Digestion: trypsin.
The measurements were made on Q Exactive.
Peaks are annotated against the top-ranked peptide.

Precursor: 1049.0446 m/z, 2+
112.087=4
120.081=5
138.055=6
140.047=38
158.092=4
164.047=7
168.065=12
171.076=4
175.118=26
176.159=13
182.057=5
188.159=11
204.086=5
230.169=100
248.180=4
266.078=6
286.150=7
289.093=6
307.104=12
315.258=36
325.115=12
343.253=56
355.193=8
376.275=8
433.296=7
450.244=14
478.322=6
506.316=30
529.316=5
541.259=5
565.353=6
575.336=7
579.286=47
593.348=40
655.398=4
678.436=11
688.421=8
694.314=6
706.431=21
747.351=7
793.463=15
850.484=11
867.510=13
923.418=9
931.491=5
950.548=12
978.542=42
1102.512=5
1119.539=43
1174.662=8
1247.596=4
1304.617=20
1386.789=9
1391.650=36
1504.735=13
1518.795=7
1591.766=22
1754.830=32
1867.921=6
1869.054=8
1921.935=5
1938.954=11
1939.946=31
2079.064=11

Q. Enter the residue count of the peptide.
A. 16 amino acid residues.

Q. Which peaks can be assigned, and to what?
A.
  175.118 y1
  450.244 y3
  579.286 y4
  694.314 y5
  923.418 y7
  1119.539 y9
  1247.596 y10
  1304.617 y11
  1391.650 y12
  1504.735 y13
  1591.766 y14
  1754.830 y15
  343.253 b1
  506.316 b2
  593.348 b3
  706.431 b4
  793.463 b5
  850.484 b6
  978.542 b7
  1174.662 b9
  1518.795 b12
  158.092 y1-NH3
  286.150 y2-NH3
  1102.512 y9-NH3
  575.336 b3-H2O
  688.421 b4-H2O
  315.258 a1
  478.322 a2
  565.353 a3
  678.436 a4
  950.548 a7
  541.259 int(PVTQD)
  112.087 immonium R-NH3
  120.081 immonium F
  230.169 cleaved tag

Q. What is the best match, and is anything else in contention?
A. [+229.1629]-IYSISGQPVTQDEFQR
How sure: confident

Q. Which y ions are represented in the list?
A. y1, y3, y4, y5, y7, y9, y10, y11, y12, y13, y14 and y15.

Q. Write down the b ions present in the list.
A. b1, b2, b3, b4, b5, b6, b7, b9 and b12.

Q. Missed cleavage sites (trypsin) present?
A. No site was missed.

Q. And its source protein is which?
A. EF-hand domain-containing protein (NEMVEDRAFT_v1g114933, A7SE58), residues 289 to 304.